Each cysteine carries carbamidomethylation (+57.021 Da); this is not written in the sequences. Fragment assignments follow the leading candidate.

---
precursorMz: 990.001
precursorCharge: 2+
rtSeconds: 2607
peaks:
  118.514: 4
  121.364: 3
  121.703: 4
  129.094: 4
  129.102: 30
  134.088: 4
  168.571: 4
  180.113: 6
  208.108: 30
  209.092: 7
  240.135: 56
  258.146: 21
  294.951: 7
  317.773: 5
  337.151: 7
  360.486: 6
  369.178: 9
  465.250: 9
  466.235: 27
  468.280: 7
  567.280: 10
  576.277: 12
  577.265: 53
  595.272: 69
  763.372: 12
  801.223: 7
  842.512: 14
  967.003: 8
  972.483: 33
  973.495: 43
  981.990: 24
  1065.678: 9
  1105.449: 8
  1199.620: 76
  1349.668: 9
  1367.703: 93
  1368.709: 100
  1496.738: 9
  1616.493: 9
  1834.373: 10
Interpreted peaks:
mz,ion
466.24,y4
1199.62,y11
1367.70,y13
1496.74,y14
208.11,b2-H2O
209.09,b2-NH3
337.15,b3-H2O
465.25,b4-H2O
595.27,b5-NH3
763.37,b7-NH3
973.50,b9-NH3
240.14,int(EK-H2O)
258.15,int(EK)
1368.71,y13 isotope
Possible peptides:
* QPEKEPAPLPPSQNSFGR (tentative)
Measured neutral mass: 1977.987 Da

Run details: Material from Homo sapiens was analysed. Proteolysis: trypsin. Fragmentation = HCD.